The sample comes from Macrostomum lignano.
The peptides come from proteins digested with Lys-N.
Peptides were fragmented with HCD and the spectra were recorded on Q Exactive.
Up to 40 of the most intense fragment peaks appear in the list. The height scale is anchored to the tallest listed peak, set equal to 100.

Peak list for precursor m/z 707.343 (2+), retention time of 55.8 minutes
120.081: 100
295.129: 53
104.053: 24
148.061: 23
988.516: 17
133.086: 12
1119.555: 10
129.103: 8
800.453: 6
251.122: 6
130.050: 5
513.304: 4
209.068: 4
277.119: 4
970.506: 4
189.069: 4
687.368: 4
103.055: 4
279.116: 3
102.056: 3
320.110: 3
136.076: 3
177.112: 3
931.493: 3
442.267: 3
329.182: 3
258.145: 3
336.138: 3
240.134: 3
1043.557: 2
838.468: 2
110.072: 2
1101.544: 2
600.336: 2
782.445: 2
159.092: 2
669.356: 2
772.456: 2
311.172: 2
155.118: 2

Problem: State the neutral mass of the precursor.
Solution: The value is 1412.671 Da, the product of (m/z − 1.00728) and 2.

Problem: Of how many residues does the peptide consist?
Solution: It has 13 residues.

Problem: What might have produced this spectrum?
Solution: KEALASSLMGMFE, 99%

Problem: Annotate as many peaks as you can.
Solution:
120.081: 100 immonium F
295.129: 53 y2
104.053: 24 immonium M
148.061: 23 y1
988.516: 17 b10
133.086: 12 ?
1119.555: 10 b11
129.103: 8 ?
800.453: 6 b8
251.122: 6 int. MF-CO
130.050: 5 y1-H2O
513.304: 4 b5
209.068: 4 ?
277.119: 4 y2-H2O
970.506: 4 b10-H2O
189.069: 4 int. MG
687.368: 4 b7
103.055: 4 ?
279.116: 3 int. MF
102.056: 3 immonium E
320.110: 3 int. MGM
136.076: 3 ?
177.112: 3 ?
931.493: 3 b9
442.267: 3 b4
329.182: 3 b3
258.145: 3 b2
336.138: 3 int. GMF
240.134: 3 b2-H2O
1043.557: 2 ?
838.468: 2 ?
110.072: 2 ?
1101.544: 2 b11-H2O
600.336: 2 b6
782.445: 2 b8-H2O
159.092: 2 ?
669.356: 2 b7-H2O
772.456: 2 a8
311.172: 2 b3-H2O
155.118: 2 ?

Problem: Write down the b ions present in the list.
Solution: b2, b3, b4, b5, b6, b7, b8, b9, b10 and b11.

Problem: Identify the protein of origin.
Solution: Uncharacterized protein (BOX15_Mlig017167g1, A0A267FLR4), residues 123 to 135; the same sequence is also encoded elsewhere (other genes: 3).

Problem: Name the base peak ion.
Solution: m/z 120.081 is immonium F: the immonium ion of phenylalanine.